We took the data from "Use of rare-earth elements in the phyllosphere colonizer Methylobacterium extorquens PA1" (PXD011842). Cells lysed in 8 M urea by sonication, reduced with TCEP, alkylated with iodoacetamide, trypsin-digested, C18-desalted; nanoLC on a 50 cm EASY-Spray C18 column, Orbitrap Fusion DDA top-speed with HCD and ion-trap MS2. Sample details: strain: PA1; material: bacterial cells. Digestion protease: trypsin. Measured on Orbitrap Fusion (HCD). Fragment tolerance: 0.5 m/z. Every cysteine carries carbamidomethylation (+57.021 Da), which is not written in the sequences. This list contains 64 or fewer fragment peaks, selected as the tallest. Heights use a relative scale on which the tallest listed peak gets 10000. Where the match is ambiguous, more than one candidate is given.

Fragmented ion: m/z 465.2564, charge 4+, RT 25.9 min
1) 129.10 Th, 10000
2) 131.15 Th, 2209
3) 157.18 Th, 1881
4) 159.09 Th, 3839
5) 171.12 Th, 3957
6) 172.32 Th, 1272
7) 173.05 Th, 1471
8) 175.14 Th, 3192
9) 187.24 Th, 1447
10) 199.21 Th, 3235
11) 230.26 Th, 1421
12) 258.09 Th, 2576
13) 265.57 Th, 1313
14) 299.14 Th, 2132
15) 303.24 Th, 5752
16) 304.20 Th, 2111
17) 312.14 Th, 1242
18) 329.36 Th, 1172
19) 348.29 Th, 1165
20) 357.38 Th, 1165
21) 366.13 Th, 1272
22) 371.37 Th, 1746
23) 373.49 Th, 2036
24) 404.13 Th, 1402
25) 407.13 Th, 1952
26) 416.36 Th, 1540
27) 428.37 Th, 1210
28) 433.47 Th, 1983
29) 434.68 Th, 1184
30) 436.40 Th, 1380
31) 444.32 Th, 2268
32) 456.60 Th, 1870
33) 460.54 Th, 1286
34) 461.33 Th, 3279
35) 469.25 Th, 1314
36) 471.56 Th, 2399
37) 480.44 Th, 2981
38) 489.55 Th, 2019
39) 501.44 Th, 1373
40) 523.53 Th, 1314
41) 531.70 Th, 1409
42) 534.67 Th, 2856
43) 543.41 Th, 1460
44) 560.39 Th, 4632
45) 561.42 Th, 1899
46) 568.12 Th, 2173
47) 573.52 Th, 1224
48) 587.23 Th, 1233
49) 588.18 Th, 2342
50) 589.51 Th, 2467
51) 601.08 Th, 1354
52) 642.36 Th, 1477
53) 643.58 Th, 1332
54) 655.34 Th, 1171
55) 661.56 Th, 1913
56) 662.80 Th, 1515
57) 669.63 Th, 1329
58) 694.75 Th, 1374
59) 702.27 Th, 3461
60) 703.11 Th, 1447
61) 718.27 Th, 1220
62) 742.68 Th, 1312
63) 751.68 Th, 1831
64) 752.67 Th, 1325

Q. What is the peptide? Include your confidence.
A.
* TGVVVTKVDPNSTAADKR, probability 0.99

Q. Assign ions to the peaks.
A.
ion	m/z
a2	131.15
y1-H2O	157.18
b2	159.09
y1	175.14
a3	230.26
b3	258.09
y2	303.24
b4	357.38
y9++	480.44
y5	560.39
y5 iso1	561.42
y11++	587.23
y6	661.56
y13++	702.27
y14++	751.68

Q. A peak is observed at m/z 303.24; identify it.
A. The signal at m/z 303.24 corresponds to y2, namely the last 2 residues (KR), charge 1+.

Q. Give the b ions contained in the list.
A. b2, b3 and b4.